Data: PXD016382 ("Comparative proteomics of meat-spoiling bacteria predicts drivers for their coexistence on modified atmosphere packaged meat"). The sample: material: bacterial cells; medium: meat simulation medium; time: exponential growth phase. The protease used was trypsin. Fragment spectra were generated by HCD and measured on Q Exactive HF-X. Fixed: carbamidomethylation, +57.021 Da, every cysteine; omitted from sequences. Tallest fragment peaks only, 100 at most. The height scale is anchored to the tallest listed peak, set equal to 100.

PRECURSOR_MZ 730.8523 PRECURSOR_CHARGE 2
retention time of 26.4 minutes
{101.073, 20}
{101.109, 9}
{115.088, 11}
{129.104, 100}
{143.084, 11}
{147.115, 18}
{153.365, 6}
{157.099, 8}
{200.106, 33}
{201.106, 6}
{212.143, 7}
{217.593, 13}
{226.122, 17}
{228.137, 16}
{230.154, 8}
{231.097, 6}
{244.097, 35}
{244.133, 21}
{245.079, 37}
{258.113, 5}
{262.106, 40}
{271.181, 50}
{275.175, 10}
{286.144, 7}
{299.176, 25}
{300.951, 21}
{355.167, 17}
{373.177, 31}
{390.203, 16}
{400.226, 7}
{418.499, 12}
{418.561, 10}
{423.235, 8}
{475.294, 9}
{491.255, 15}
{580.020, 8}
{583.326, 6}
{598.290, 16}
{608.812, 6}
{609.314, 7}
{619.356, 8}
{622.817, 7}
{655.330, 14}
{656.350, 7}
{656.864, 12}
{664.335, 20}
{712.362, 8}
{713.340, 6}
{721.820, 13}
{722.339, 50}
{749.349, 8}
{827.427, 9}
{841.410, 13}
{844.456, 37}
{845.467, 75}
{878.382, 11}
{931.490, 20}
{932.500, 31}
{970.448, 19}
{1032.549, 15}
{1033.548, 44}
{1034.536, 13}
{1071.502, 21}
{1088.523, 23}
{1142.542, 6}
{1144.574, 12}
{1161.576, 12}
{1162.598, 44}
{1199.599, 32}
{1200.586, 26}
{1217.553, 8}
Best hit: KDEPIQ(+0.98)EETKQD, probability 99%
Modifications: deamidation on Q6; Chemical formula: C60H97N15O27; Precursor mass error: +15.2 ppm; Explained intensity: 37%; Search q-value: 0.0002; Organism: Brochothrix thermosphacta; Residues the ladder does not order: K1-D2, P4-I5
What each peak is:
Imm-Q	101.073
a1	101.109
b2-H2O	226.122
y2-H2O	244.097
b2	244.133
y2-NH3	245.079
y2	262.106
b3-H2O	355.167
b3	373.177
y3	390.203
y4	491.255
b5	583.326
b11-H2O^2	655.330
b11^2	664.335
b6	712.362
p-NH3^2	722.339
y6	749.349
b7	841.410
y7	878.382
b8	970.448
b9	1071.502
y9	1088.523
b10	1199.599
y10	1217.553